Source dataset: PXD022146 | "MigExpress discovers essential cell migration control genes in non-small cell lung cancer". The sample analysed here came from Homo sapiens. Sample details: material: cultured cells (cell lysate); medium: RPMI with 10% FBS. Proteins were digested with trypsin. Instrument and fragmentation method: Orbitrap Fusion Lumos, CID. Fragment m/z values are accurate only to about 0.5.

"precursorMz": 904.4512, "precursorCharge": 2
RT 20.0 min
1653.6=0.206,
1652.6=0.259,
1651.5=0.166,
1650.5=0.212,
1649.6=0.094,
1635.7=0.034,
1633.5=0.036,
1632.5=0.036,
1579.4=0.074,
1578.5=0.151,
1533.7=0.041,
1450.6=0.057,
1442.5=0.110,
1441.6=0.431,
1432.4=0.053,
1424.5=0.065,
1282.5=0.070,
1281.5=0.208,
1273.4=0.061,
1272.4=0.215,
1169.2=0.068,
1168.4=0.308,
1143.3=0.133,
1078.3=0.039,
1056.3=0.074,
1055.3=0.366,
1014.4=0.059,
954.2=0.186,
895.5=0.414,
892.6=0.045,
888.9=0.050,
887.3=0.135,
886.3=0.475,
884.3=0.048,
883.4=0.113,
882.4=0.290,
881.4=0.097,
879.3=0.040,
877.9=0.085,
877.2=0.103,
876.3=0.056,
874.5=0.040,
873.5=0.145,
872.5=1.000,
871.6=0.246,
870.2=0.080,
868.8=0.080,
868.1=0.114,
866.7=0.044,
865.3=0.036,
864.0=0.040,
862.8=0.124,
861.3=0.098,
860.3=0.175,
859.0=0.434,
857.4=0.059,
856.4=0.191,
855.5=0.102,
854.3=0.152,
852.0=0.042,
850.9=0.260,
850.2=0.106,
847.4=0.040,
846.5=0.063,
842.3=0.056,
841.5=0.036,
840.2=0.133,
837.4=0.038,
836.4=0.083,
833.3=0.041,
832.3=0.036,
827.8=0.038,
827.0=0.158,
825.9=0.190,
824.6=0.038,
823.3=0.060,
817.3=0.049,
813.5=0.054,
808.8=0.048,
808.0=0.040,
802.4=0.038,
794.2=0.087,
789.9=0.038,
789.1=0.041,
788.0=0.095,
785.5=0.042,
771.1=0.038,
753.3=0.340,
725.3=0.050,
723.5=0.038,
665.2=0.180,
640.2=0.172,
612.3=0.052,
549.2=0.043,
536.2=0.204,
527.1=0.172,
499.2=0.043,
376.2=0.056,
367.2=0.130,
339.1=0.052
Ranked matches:
1. [TMT6plex]-HC[Carbamidomethyl]LLTC[Carbamidomethyl]EEC[Carbamidomethyl]K[TMT6plex], confident
Modified residues: a TMT 6/10/11-plex tag on the N-terminus, carbamidomethylation on C2, carbamidomethylation on C6, carbamidomethylation on C9 and a TMT 6/10/11-plex tag on K10
Theoretical neutral mass: 1806.8832 Da
Explained intensity: 38%
Bond coverage: 9 of 9
Organism: Homo sapiens
Order taken from the database: none
Identified fragments: 376.2 [y1+], 536.2 [y2+], 665.2 [y3+], 794.2 [y4+], 954.2 [y5+], 1055.3 [y6+], 1168.4 [y7+], 1281.5 [y8+], 1441.6 [y9+], 367.2 [b1+], 527.1 [b2+], 640.2 [b3+], 753.3 [b4+], 854.3 [b5+], 1014.4 [b6+], 1143.3 [b7+], 1272.4 [b8+], 1432.4 [b9+], 1424.5 [y9-NH3+], 836.4 [b5-H2O+], 339.1 [a1+], 612.3 [a3+], 725.3 [a4+], 895.5 [parent-H2O++], 837.4 [b5-H2O+ iso1], 855.5 [b5+ iso1], 1056.3 [y6+ iso1], 1169.2 [y7+ iso1], 1273.4 [b8+ iso1], 1282.5 [y8+ iso1], 1442.5 [y9+ iso1]